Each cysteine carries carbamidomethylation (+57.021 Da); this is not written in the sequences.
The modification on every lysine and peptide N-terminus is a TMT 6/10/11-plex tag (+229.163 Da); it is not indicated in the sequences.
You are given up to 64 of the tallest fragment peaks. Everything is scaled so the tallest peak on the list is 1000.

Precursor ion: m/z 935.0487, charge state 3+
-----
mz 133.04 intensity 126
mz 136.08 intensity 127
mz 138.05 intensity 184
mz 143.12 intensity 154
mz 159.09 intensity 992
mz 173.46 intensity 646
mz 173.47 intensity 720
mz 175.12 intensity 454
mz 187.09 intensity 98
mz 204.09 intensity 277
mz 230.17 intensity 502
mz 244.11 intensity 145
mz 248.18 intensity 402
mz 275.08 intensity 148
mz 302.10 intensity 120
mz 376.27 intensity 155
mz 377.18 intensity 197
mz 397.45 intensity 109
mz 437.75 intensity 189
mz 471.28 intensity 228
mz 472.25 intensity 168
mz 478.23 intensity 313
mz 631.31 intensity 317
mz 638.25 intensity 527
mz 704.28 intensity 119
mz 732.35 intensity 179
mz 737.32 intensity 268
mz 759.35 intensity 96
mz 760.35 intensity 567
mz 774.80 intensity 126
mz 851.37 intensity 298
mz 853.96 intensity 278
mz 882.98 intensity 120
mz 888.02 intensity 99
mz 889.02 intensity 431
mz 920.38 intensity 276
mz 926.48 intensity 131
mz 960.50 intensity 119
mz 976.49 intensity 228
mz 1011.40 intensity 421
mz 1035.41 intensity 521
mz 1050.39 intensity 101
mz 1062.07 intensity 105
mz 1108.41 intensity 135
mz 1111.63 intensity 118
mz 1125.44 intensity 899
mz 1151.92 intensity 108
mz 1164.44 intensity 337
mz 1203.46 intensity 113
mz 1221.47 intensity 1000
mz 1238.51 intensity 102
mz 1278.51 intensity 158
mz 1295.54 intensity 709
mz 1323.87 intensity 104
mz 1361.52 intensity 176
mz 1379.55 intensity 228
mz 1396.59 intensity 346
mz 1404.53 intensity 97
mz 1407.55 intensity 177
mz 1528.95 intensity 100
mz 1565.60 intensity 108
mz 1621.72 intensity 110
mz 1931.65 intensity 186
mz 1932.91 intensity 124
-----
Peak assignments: imm. C(cam) = 133.04; imm. W = 159.09; y1 = 175.12; intact tag = 230.17; internal-GW = 244.11; internal-NC = 275.08; internal-DEG = 302.10; y3 = 377.18; b3 = 471.28; y4 = 478.23; b4 = 631.31; y5 = 638.25; a5 = 732.35; y6 = 737.32; b5 = 760.35; y7 = 851.37; b6 = 920.38; y8 = 1011.40; b7 = 1035.41; y9-NH3 = 1108.41; y9 = 1125.44; b8 = 1164.44; b9-H2O = 1203.46; b9 = 1221.47; y11-NH3 = 1278.51; y11 = 1295.54; a10 = 1379.55; y12 = 1396.59; b10 = 1407.55; b12 = 1565.60
Peptide: GPSCECDEGWTGINCNVCTSDR - 0.99
Mods: only the fixed ones | Error: -2.2 ppm | Intensity explained: 63% | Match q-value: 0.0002 | Protein's organism: Chaetomium thermophilum | Neutral mass: 2802.124 Da

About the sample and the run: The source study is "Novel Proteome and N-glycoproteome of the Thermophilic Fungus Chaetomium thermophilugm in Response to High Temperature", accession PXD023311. The sample comes from Thermochaetoides thermophila. Sample conditions: strain: CGMCC 3.17990; material: mycelium; medium: CCM medium; time: 3 days growth; temperature: 30, 50 and 55 °C mixed in one TMT set; fraction: 3. Enzyme: trypsin. The measurements used Q Exactive Plus as the mass spectrometer and HCD for fragmentation.